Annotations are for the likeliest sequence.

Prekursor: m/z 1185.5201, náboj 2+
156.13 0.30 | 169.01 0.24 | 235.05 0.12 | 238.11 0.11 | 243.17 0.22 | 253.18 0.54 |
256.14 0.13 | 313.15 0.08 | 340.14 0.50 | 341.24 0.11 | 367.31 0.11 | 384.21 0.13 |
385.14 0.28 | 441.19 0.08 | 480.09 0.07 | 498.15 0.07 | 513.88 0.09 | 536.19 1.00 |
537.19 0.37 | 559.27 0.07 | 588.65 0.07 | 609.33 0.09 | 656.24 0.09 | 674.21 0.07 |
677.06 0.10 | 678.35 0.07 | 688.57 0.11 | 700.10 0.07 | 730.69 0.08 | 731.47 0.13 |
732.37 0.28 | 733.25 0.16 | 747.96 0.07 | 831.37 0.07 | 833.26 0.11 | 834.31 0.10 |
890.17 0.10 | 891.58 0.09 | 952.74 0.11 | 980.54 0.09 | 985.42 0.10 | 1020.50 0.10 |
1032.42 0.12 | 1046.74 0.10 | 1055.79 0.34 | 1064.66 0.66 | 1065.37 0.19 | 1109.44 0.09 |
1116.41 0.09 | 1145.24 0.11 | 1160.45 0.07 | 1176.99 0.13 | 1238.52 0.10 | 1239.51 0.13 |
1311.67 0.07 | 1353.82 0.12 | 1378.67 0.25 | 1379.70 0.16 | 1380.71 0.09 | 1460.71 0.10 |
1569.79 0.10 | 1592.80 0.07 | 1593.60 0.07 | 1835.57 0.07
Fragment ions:
ion	m/z
y1+	156.13
y2+	253.18
y3+	340.14
y5+	536.19
y7+	732.37
y9+	980.54
y10+	1109.44
y11+	1238.52
y14+	1569.79
y20++	1064.66
b2+	243.17
b5+	498.15
y2-H2O+	235.05
b6-H2O+	609.33
y5+ 13C	537.19
y7+ 13C	733.25
Candidate: LEPASESSDTDEEM(ox)TPVPVSPH (0.99)
PTMs: oxidation on M14
Chemical formula: C98H152N24O42S
Intensity explained: 46%
Bond coverage: 11 of 21
From protein: Translation machinery-associated protein 16 (Tma16, Q9CR02)
Position in protein: 200-221
Species: Mus musculus
Neutral mass: 2369.026 Da

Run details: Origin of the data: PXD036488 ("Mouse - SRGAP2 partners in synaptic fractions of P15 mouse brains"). The sample is from Mus musculus. Experimental condition: strain: Swiss; material: brain synaptic membrane fraction; time: postnatal day 15; extract: co-immunoprecipitation, on-bead tryptic digest. Digestion enzyme: trypsin. MS instrument: Orbitrap Fusion | fragmentation: HCD. Fragment m/z values are accurate only to about 0.5.